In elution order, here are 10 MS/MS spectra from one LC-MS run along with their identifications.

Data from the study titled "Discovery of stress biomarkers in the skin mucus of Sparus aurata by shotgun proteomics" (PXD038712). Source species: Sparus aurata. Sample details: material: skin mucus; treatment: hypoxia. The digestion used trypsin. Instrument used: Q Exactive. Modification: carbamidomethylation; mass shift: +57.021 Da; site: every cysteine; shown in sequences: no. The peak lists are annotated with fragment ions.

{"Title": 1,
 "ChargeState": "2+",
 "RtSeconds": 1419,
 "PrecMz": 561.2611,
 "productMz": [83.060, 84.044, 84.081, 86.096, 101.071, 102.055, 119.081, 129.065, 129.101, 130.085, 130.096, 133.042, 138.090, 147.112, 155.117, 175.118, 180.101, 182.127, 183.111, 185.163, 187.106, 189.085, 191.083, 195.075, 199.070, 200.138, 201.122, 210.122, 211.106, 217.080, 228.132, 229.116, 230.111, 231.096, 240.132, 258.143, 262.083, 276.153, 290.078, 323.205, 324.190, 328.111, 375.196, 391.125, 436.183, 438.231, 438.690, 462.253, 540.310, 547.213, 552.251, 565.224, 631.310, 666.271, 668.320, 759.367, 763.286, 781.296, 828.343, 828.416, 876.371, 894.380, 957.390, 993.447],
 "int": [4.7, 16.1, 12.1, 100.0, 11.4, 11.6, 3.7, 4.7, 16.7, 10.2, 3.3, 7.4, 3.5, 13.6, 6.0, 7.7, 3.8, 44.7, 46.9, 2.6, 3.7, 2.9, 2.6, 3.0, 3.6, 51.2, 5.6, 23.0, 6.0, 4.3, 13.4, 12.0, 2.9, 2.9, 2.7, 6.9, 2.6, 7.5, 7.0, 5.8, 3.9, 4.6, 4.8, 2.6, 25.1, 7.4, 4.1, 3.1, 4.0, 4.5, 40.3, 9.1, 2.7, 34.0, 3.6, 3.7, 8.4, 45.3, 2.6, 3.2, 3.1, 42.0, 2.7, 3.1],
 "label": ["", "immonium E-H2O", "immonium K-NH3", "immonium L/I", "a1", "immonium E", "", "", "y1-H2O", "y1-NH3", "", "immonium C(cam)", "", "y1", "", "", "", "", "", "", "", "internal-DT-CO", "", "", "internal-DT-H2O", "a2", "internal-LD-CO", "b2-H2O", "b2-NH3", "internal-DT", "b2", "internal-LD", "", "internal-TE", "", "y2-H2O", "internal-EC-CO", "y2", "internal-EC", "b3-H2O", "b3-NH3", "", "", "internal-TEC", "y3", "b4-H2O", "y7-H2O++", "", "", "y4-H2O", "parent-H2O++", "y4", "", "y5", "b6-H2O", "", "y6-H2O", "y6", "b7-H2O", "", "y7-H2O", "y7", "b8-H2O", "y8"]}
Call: QVLDTECEK
Probability: 99%
Competing matches: none found
Modified residues: only the fixed ones; Bond coverage: 8 of 8; Taxon: Sparus aurata

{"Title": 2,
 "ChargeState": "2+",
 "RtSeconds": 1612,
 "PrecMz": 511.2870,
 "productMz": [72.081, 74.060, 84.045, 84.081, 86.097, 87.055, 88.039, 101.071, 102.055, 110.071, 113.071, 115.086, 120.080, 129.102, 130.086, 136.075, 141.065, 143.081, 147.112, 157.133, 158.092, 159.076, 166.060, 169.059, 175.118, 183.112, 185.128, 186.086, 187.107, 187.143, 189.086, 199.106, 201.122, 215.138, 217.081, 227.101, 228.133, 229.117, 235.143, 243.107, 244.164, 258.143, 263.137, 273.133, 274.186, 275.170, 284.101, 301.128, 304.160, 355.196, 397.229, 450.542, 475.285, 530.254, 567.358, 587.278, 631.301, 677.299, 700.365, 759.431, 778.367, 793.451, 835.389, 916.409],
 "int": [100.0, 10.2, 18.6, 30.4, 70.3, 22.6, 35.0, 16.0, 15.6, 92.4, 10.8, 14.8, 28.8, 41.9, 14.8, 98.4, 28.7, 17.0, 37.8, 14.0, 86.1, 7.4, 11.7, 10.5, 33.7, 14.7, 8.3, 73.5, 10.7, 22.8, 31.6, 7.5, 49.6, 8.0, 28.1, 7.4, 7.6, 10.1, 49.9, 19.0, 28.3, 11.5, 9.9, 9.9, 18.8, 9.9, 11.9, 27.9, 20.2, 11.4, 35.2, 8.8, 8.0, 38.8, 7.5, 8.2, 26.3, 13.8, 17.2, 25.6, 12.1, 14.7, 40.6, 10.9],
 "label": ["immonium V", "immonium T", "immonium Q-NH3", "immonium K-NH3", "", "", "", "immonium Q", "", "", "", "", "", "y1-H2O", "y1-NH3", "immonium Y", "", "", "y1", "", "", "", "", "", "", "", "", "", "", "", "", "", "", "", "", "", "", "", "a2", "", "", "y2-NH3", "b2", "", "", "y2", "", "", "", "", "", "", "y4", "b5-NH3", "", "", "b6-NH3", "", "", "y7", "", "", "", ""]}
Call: VYGQVTVQK
Probability: 99%
Competing matches: none found
Modified residues: none; Bond coverage: 4 of 8; Taxon: Sparus aurata

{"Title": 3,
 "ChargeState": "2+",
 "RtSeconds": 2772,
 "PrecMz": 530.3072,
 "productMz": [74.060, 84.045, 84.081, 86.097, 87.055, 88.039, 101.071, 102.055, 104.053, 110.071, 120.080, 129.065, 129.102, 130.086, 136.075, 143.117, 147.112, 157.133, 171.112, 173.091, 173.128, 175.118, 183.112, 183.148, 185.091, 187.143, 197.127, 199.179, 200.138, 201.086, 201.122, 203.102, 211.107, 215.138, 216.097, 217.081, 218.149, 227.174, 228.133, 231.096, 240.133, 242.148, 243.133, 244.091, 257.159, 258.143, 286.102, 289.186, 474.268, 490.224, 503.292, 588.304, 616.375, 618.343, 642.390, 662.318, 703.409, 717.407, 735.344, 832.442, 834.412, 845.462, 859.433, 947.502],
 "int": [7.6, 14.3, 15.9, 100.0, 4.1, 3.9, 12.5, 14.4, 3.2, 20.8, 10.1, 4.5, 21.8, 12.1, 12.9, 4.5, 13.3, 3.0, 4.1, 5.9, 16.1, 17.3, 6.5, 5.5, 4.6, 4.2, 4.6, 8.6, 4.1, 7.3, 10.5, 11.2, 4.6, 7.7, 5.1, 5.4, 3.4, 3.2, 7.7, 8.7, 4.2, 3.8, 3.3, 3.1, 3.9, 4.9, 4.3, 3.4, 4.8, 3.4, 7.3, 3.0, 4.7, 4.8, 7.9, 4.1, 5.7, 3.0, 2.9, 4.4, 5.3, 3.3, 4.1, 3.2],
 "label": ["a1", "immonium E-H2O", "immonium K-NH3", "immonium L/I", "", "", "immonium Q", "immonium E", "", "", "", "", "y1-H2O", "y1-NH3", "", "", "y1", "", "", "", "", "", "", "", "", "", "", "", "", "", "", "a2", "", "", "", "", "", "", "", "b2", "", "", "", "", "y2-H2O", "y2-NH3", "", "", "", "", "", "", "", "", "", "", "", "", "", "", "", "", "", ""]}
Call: TEVTILQQK
Probability: 90%
Competing matches: none found
Modified residues: none; Bond coverage: 2 of 8; Taxon: Sparus aurata

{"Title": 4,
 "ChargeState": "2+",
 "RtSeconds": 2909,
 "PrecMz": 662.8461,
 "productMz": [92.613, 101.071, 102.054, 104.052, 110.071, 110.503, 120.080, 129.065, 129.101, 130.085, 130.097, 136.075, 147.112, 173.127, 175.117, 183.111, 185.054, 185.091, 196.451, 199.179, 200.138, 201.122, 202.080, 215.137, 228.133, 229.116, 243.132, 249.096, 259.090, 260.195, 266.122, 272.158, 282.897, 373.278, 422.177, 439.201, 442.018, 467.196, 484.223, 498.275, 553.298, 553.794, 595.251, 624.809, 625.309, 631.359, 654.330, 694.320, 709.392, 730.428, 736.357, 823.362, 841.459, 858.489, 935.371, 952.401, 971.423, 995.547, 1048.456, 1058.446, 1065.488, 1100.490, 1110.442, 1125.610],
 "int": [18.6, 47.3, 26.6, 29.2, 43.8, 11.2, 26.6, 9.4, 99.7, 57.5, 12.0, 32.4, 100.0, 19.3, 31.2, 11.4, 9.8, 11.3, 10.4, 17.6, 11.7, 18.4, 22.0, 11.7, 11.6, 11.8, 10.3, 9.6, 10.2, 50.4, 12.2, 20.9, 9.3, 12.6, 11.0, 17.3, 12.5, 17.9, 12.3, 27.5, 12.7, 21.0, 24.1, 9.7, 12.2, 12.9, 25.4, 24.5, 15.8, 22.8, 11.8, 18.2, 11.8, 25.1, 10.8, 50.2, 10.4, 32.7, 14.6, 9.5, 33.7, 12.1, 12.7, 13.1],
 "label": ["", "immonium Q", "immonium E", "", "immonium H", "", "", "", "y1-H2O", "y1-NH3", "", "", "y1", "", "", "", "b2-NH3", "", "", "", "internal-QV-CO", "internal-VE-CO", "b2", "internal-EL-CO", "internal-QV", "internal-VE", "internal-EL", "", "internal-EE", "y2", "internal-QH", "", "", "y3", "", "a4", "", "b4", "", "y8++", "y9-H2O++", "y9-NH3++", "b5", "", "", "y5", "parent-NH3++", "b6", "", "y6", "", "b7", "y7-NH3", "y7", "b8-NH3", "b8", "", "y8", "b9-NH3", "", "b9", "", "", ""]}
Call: SNQHQVEELLK
Probability: 99%
Competing matches: none found
Modified residues: none; Bond coverage: 9 of 10; Taxon: Sparus aurata

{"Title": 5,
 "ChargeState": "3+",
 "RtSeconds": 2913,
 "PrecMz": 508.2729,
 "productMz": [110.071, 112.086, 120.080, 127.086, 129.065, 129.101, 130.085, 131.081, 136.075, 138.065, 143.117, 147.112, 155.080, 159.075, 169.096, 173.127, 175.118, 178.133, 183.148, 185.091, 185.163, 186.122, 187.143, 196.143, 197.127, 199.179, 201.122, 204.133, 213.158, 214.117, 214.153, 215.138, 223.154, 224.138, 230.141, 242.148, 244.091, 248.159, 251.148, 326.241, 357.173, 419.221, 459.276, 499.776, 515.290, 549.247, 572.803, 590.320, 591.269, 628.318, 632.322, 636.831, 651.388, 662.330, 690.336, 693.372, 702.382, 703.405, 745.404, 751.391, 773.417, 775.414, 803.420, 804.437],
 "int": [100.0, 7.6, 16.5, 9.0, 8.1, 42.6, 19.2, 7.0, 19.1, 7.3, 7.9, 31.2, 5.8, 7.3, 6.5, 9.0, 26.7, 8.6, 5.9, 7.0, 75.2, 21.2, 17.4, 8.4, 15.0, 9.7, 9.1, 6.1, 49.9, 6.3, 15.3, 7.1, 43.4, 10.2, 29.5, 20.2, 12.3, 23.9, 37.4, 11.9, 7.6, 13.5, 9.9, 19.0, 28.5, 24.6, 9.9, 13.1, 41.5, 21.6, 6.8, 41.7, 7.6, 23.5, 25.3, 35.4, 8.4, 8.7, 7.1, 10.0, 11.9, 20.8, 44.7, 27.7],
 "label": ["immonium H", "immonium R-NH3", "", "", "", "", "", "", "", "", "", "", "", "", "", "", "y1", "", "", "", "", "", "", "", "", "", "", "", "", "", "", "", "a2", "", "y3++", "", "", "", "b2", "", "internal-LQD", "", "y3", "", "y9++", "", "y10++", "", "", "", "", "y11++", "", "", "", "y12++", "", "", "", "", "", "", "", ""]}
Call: HLQDIGTLADQRR
Probability: 99%
Competing matches: none found
Modified residues: none; Bond coverage: 6 of 12; Taxon: Sparus aurata

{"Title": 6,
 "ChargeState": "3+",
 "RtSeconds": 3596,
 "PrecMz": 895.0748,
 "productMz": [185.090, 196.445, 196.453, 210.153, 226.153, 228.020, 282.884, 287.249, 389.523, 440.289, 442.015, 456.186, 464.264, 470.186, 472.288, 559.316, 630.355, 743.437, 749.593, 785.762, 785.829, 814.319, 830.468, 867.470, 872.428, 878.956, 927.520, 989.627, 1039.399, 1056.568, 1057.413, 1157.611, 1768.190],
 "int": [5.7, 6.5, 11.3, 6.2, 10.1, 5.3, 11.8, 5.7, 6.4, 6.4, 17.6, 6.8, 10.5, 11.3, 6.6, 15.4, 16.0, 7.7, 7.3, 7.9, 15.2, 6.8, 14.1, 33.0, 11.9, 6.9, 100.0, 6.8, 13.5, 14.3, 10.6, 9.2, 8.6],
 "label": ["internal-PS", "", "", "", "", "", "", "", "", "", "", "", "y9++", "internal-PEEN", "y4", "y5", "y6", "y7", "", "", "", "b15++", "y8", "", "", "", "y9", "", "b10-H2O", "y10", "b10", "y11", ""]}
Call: ESQNADSHSTPEENTEPSLASPLSR
Probability: 90%
Competing matches: none found
Modified residues: none; Bond coverage: 9 of 24; Taxon: Sparus aurata

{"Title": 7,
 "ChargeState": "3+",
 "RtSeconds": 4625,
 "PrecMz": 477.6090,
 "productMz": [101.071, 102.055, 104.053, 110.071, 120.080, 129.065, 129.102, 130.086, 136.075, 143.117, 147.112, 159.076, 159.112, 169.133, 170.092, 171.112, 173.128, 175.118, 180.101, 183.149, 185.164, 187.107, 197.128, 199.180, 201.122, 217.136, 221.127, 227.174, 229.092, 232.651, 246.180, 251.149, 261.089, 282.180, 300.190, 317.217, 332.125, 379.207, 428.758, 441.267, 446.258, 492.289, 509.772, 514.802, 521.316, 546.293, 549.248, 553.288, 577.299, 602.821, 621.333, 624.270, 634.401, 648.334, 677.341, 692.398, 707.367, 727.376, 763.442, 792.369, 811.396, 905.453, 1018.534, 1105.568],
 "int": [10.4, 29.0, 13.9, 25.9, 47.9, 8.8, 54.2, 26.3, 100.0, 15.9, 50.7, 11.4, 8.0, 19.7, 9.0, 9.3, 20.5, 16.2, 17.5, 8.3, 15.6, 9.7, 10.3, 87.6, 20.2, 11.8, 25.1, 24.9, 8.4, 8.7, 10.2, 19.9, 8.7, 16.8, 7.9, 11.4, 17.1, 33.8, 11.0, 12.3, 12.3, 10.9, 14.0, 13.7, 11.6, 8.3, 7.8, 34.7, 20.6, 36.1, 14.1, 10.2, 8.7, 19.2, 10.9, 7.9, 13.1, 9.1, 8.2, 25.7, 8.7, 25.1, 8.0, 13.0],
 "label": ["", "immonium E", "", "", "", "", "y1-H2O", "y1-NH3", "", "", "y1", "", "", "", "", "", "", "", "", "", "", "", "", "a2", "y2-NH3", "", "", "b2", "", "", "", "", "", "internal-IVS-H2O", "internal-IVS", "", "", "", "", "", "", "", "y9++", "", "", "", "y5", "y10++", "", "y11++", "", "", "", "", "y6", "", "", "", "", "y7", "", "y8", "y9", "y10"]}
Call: LIVSLLDKDESAK
Probability: 99%
Competing matches: none found
Modified residues: none; Bond coverage: 8 of 12; Taxon: Sparus aurata
Another precursor seems to contribute: IHQIEYAMEAVK, charge 3, m/z 477.92; its peaks: 246.180 y2 | 251.149 b2 | 317.217 y3 | 379.207 b3 | 446.258 y4 | 492.289 b4 | 577.299 y5 | 621.333 b5 | 648.334 y6 | 811.396 y7

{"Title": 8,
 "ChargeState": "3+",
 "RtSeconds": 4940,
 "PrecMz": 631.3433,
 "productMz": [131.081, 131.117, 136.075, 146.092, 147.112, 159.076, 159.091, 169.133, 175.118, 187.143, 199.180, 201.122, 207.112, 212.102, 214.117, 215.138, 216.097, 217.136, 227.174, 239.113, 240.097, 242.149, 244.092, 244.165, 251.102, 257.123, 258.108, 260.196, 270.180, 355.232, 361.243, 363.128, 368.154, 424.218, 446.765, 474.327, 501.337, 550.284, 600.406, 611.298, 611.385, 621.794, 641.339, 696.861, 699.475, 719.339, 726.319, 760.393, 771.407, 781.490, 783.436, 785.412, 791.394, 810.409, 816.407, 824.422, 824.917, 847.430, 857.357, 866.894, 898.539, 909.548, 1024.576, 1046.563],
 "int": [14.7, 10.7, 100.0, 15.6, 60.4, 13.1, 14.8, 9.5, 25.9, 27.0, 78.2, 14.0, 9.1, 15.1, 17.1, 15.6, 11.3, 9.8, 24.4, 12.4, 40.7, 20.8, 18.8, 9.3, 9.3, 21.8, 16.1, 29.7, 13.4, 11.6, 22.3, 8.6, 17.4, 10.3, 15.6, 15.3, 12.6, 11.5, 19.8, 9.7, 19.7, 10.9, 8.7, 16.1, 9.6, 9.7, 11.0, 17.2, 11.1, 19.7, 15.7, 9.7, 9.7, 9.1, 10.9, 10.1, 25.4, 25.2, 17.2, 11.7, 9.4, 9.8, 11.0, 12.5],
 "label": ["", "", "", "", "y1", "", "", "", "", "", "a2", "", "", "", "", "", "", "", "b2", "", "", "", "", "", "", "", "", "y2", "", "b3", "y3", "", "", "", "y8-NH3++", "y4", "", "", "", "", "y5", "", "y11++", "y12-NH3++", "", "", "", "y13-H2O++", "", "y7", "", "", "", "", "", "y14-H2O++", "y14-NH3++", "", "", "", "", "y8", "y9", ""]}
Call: LLQQQEQDQGLHLTIK
Probability: 99%
Competing matches: none found
Modified residues: none; Bond coverage: 11 of 15; Taxon: Sparus aurata

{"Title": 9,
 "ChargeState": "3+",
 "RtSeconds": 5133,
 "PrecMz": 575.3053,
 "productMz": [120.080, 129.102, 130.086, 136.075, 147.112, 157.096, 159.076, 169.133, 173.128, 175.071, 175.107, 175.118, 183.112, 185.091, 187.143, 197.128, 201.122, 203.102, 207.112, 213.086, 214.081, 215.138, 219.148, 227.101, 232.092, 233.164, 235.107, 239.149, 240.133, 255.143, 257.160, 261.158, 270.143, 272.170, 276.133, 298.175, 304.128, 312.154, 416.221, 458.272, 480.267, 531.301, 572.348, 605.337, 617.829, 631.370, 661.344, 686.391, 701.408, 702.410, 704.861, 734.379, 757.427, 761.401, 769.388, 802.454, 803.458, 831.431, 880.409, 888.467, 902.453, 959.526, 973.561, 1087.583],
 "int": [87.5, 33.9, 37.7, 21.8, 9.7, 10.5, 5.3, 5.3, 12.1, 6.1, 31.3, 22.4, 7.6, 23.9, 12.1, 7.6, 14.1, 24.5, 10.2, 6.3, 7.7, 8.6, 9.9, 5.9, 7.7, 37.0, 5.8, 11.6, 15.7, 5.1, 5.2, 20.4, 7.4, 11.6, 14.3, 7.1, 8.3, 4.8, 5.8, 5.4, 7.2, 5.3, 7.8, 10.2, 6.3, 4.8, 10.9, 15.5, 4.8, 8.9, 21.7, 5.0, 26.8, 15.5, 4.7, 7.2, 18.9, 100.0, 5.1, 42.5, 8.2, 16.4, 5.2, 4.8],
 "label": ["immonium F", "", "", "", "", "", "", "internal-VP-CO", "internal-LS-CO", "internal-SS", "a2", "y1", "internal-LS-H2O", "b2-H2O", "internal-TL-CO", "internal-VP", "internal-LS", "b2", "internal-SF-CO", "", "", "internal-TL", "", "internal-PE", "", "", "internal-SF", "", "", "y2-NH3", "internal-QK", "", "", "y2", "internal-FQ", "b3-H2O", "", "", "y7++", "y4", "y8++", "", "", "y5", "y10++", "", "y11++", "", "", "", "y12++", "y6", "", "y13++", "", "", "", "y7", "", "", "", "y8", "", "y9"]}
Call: TTLSSFQKPEFSVPR
Probability: 99%
Competing matches: none found
Modified residues: none; Bond coverage: 12 of 14; Taxon: Sparus aurata

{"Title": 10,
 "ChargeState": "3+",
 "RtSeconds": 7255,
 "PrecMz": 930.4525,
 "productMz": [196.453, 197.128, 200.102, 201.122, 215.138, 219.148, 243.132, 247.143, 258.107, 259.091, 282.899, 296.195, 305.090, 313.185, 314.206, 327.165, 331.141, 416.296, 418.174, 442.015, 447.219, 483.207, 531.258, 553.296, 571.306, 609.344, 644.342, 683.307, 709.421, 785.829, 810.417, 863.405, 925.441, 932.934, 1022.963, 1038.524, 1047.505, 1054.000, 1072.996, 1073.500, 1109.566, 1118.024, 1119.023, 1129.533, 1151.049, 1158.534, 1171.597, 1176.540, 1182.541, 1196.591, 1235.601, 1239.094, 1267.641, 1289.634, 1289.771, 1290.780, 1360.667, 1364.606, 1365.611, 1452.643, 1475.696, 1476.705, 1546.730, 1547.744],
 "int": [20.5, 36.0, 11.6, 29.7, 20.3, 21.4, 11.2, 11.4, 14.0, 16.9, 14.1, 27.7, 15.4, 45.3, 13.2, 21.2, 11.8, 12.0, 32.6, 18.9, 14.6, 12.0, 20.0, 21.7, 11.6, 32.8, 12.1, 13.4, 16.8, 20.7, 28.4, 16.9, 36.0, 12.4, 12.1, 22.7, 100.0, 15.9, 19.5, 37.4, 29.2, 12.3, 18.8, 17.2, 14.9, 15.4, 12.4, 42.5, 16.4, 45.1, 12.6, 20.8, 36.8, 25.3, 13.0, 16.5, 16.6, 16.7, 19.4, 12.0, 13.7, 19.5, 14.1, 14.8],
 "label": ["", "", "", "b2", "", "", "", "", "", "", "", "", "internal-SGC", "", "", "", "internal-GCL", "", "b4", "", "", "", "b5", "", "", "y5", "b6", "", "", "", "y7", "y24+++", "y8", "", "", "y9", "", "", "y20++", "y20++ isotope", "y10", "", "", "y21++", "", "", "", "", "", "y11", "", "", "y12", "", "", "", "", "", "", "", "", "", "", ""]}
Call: LSGCLITEEGCTSLASALDSNPSHLR with an M+1 precursor
Probability: 90%
Competing matches: none found
Modified residues: only the fixed ones; Bond coverage: 11 of 25
Another precursor seems to contribute: LTVADALEPVQFEDGQK, charge 2, m/z 930.48; its peaks: 215.138 b2 | 314.206 b3 | 447.219 y4 | 571.306 b6 | 1047.505 y9 | 1289.634 y11 | 1360.667 y12 | 1475.696 y13 | 1546.730 y14